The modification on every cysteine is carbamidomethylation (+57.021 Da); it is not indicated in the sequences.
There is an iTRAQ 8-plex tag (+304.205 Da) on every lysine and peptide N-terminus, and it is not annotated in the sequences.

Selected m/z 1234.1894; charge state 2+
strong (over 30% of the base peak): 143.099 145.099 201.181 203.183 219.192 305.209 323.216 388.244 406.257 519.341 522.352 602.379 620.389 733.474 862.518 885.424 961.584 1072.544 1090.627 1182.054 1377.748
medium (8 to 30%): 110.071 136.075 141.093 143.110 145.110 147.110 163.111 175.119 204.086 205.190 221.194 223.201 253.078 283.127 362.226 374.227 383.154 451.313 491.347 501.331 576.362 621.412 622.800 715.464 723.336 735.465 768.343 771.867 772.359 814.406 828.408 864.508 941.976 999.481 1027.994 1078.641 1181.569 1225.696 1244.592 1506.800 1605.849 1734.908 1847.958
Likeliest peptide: TITLEVEPSDTIENVKA (0.99)
Elemental formula: C94[13C]14H183N25[15N]2O37; Calculated monoisotopic mass: 2466.3679 Da; Precursor error: -1.5 ppm; Bond coverage: 11 of 16; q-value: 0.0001; Measured neutral mass: 2466.364 Da; Order not fixed by the main ion series: P8-D10, T11-I12, N14-V15, K16-A17
Annotated peaks:
b1 406.257
a2 491.347
b2-H2O 501.331
b2 519.341
y2 522.352
b3-H2O 602.379
b3 620.389
b4-H2O 715.464
b4 733.474
y4 735.465
b5 862.518
y5 864.508
b6 961.584
y7 1078.641
b7 1090.627
y10 1377.748
y11 1506.800
y12 1605.849
y13 1734.908

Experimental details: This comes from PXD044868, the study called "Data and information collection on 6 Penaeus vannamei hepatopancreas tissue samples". The material is from Penaeus vannamei. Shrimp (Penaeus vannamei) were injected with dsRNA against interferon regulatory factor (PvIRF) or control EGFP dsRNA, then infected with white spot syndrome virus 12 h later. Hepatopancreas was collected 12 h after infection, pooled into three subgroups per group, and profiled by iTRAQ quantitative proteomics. Experimental condition: material: hepatopancreas; treatment: white spot syndrome virus infection; time: 12 h post infection. Proteolysis: trypsin. The instrument was Q Exactive HF.